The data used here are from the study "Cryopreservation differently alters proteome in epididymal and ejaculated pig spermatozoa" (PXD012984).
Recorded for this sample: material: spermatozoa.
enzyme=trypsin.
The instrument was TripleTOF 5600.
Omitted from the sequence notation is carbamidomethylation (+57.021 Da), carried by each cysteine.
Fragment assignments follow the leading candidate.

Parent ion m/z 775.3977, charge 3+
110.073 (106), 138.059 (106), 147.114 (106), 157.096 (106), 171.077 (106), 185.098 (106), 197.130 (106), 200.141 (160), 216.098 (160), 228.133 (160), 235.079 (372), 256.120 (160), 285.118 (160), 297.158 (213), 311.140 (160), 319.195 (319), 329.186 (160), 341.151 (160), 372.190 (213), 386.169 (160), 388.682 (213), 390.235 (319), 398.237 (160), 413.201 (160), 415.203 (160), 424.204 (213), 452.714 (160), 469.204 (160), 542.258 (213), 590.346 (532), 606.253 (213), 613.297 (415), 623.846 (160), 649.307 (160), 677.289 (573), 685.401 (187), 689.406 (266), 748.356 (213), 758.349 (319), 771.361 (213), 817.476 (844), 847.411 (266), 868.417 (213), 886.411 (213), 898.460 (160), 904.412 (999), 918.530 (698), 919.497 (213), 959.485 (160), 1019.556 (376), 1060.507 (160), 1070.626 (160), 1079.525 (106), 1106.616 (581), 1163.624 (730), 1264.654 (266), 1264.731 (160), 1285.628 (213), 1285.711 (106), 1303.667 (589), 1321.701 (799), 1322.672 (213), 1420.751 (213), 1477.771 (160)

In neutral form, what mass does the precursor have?
It is 2323.171 Da, since (m/z − 1.00728) × 3 gives that value.

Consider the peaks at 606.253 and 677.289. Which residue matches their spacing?
The gap amounts to 71.036; the matching residue is alanine (A) at residue mass 71.037.

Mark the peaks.
y1 +K (147.11), y3 +AT (319.20), y4 +A (390.24), y6 +SL (590.35), y7 +V (689.41), y9 +GA (817.48), y10 +T (918.53), y11 +T (1019.56), y12 +S (1106.62), y13 +G (1163.62), y14 +T (1264.65), y15 +G (1321.70), y16 +V (1420.75), y17 +G (1477.77), b2 +M(+15.99)S (235.08), b7 (606.25), b8 +A (677.29), b10 +VA (847.41), b11 +G (904.41), b13 +VG (1060.51), y14-H2O^2+ (623.85), y15-H2O (1303.67), b2-CH4SO (171.08), b7-CH4SO (542.26), b9-H2O (758.35), b11-H2O (886.41), int(GV) (157.10), int(TGG) (216.10), int(GVA) (228.13)

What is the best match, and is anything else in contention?
M(+15.99)STGGGVAVAGVGTGSTTGAVSLAATK - 99%